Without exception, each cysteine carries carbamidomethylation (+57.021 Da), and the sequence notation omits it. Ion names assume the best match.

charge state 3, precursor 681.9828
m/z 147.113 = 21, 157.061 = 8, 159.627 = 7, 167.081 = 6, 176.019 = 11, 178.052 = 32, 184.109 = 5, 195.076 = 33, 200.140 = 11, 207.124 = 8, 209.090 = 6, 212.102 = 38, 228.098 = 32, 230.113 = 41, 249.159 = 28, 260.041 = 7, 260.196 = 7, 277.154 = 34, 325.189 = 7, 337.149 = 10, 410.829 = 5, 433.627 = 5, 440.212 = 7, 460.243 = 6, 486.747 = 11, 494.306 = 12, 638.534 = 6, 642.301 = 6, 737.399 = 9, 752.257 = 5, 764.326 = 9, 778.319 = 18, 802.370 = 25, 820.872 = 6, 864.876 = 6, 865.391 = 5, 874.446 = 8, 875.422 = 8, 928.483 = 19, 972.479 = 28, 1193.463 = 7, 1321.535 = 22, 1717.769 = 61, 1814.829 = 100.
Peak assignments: y1+ (147.113), b2-H2O+ (212.102), b2+ (230.113), y2+ (260.196), int PNL (325.189), int PNLD (440.212), y4+ (494.306), y6+ (737.399), y13++ (802.370), y7+ (874.446), y14+ (1717.769), y15+ (1814.829)
Top hit: TQPNLDN(-17.03)CPFHDQPHLK, probability 65%
Observed mass: 2042.927 Da

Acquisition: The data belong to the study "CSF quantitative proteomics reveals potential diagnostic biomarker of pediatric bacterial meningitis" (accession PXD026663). Organism(s): Homo sapiens. Sample details: material: cerebrospinal fluid. Digestion enzyme: trypsin. The measurements were made on Q Exactive. Fragments with a clear isotope pattern were recalculated as singly charged ions.